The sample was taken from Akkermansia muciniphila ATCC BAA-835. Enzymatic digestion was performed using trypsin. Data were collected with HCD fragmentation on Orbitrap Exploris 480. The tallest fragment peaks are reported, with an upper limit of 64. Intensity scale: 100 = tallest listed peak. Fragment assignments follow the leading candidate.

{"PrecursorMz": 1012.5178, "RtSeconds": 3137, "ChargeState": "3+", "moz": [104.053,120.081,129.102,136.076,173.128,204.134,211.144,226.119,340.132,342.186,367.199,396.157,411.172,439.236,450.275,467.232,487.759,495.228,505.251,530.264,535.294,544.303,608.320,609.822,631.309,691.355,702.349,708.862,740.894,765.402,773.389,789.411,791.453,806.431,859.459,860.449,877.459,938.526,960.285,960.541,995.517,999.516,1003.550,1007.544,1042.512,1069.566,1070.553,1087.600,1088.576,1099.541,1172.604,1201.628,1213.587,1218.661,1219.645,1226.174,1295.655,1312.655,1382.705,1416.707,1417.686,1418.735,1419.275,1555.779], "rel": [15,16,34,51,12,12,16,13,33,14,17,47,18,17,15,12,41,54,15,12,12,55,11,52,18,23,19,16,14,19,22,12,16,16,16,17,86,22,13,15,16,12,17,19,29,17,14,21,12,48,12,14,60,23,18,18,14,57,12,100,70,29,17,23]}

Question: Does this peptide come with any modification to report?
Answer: None to report.

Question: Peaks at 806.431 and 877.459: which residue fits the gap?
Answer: Here the gap is 71.028, a match for alanine (A) with its residue mass of 71.037.

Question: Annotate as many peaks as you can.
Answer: {"104.053": "imm M", "129.102": "y1-H2O", "136.076": "imm Y", "204.134": "y2", "211.144": "int PL", "226.119": "b2", "340.132": "b3-NH3", "342.186": "int PLM", "367.199": "y3", "411.172": "b4-NH3", "450.275": "int PPALA", "505.251": "int PLMY", "530.264": "y4", "631.309": "y5", "702.349": "y6", "773.389": "y7", "806.431": "b8", "859.459": "b9-H2O", "877.459": "b9", "1042.512": "y10", "1087.600": "b11", "1099.541": "y11", "1201.628": "b12-NH3", "1213.587": "y12", "1312.655": "y13", "1555.779": "y16"}

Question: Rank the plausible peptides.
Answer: QPMAPPALAPLMYVGSVVNGPTAAATYYGK
How sure: 99%

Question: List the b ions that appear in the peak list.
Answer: b2, b8, b9 and b11.

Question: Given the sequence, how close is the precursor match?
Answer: Using the theoretical m/z of 1012.5172, one obtains an error of +0.6 ppm.

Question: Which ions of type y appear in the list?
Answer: y2, y3, y4, y5, y6, y7, y10, y11, y12, y13 and y16.

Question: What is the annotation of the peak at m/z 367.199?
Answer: Ion: y3. m/z: 367.199. Corresponds to the last 3 residues (YGK), charge 1+.